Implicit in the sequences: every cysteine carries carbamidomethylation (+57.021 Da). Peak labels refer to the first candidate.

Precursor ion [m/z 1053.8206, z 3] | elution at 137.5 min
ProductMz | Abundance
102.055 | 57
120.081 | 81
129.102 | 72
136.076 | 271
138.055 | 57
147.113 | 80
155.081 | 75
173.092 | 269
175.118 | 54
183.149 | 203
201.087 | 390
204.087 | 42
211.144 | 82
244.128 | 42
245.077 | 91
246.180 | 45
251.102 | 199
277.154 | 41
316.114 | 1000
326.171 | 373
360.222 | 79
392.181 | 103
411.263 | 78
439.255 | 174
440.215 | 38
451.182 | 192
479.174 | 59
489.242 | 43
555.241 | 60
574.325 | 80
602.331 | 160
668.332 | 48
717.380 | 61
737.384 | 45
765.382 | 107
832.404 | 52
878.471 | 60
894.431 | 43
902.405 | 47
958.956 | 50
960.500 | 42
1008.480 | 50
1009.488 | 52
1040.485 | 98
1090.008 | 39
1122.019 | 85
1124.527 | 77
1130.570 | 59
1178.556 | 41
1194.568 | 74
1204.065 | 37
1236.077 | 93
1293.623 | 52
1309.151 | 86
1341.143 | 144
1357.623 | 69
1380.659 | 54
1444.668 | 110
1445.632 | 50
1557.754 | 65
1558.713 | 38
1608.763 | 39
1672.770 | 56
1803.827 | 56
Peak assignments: b3 316.114, b2 201.087, internal PID 326.171, imm Y 136.076, a2 173.092, internal PI-28 183.149, internal SY 251.102, a4 451.182, internal PIDL 439.255, y22(2+) 1341.143, y12 1444.668, internal PIDLYY 765.382, internal DLY 392.181, y17(2+) 1040.485, y20(2+) 1236.077, internal ED 245.077, y18(2+) 1122.019, internal PI 211.144, y1 147.113, y3 360.222, y10 1194.568, y1-18 129.102, y11 1357.623, y13 1557.754, y6 717.380, internal DLYY 555.241, b4 479.174, y10-64 1130.570, imm E 102.055, y15 1803.827, y14 1672.770, y12-64 1380.659, y7 832.404, y16(2+) 958.956, y17-64(2+) 1008.480, y15(2+) 902.405, y2 246.180, y8 960.500, internal KD 244.128, internal LY 277.154, y19(2+) 1178.556, internal LYY 440.215, y20-64(2+) 1204.065
Candidate sequences:
#1 AEDYPIDLYYLMDLSYSM(+15.99)KDDLENVK	99%
Modified residues: oxidation on M18; Chemical formula: C141H211N29O49S2; Monoisotopic mass: 3158.4352 Da; Bond coverage: 20 of 25; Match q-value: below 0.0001; Protein match: Integrin beta-1 (Itgb1, P09055); Taxon: Mus musculus; Observed mass: 3158.440 Da; Residues the ladder does not order: A1-E2, P5-I6, S17-M18, D21-E23

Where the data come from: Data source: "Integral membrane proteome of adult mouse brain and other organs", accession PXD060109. Sample from Mus musculus. Sample conditions: genotype: wild type; material: bladder; extract: integral membrane fraction (carbonate-extracted); time: adult. Digestion enzyme: trypsin.